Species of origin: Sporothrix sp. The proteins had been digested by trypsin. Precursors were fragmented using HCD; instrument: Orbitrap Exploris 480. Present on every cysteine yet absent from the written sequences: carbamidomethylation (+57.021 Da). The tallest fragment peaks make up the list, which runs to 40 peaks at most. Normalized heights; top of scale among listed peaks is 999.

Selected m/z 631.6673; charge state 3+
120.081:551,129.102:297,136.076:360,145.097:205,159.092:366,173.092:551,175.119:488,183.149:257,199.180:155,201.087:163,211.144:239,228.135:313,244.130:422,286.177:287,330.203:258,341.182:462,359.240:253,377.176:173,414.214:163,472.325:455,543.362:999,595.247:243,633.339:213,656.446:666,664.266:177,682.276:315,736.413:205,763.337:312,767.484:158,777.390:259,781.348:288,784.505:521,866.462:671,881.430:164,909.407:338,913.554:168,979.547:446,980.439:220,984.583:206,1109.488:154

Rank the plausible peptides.
DDVHQSVQAEQLALALR [very strong]

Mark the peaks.
543.362 (y5); 656.446 (y6); 173.092 (internal-AE-CO); 784.505 (y7); 175.119 (y1); 472.325 (y4); 909.407 (b8); 682.276 (b6); 228.135 (internal-VQ); 763.337 (b7-H2O); 781.348 (b7); 359.240 (y3); 595.247 (b5); 980.439 (b9); 984.583 (y9); 664.266 (b6-H2O); 913.554 (y8); 201.087 (internal-AE); 767.484 (y7-NH3); 1109.488 (b10)

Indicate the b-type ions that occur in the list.
b5, b6, b7, b8, b9 and b10.

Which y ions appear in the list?
y1, y3, y4, y5, y6, y7, y8 and y9.

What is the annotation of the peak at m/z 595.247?
m/z 595.247: b5, the first 5 residues (DDVHQ), charge 1+.

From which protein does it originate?
5-methyltetrahydropteroyltriglutamate--homocysteine S-methyltransferase (MET6, A0ABP0AKT7, Sporothrix eucalyptigena), residues 575 to 591; it is shared, with other genes numbering 1.